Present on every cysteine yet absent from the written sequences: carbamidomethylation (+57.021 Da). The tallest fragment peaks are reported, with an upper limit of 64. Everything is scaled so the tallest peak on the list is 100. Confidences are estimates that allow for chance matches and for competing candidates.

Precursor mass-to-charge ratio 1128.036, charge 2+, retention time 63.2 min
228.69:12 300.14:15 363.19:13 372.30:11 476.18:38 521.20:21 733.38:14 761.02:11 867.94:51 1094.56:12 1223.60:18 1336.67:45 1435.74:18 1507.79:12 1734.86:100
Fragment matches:
ion	m/z
int. APM	300.14
y3	363.19
b5	521.20
y6	733.38
y15²⁺	867.94
y9	1094.56
y10	1223.60
y11	1336.67
y12	1435.74
y15	1734.86
Putative IDs:
1) YGDNAPMAVIEFVDRDVSEK (high)
Molecular formula: C98H151N25O34S
Cleavages seen: 7 of 19
Source protein: Large ribosomal subunit protein bL17 (rplQ, B8H4G0)
Species: Caulobacter vibrioides
Observed mass: 2254.057 Da
Stretches of unproven order: Y1-A5, P6-A8, F12-D14, R15-V17, S18-K20

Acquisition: This sample is of Caulobacter vibrioides origin. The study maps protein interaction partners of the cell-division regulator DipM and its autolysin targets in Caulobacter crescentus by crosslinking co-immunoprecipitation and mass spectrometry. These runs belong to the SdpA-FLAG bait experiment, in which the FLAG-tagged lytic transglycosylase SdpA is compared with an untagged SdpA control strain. Sample details: strain: NA1000 derivative; material: cells; extract: anti-FLAG co-immunoprecipitation after formaldehyde crosslinking. The enzyme used for digestion was trypsin. Mass spectrometer Q Exactive Plus, fragmentation HCD.